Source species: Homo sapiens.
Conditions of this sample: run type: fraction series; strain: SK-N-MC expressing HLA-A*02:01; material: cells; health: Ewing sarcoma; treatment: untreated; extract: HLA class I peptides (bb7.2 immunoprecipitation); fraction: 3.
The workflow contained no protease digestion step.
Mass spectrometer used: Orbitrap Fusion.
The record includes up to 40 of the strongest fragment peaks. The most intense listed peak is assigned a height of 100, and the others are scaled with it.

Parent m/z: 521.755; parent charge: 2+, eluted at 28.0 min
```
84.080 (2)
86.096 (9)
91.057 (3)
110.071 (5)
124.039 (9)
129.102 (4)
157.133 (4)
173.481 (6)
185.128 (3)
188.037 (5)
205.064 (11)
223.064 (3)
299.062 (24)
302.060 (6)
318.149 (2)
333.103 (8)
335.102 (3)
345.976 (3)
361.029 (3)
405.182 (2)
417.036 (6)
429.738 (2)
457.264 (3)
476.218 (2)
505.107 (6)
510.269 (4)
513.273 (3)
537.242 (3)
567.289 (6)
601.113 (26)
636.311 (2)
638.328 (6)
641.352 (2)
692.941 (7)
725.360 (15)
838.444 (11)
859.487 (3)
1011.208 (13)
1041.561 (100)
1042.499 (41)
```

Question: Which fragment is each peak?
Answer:
p 1042.499
y8 725.360
b2 205.064
y9 838.444
immonium L/I 86.096
y6 567.289
y7 638.328
immonium H 110.071
y5 510.269
b5 476.218
b3 318.149
b4 405.182

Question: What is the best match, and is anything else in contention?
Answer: GM(ox)ISAGPSHVA (prob. 0.99)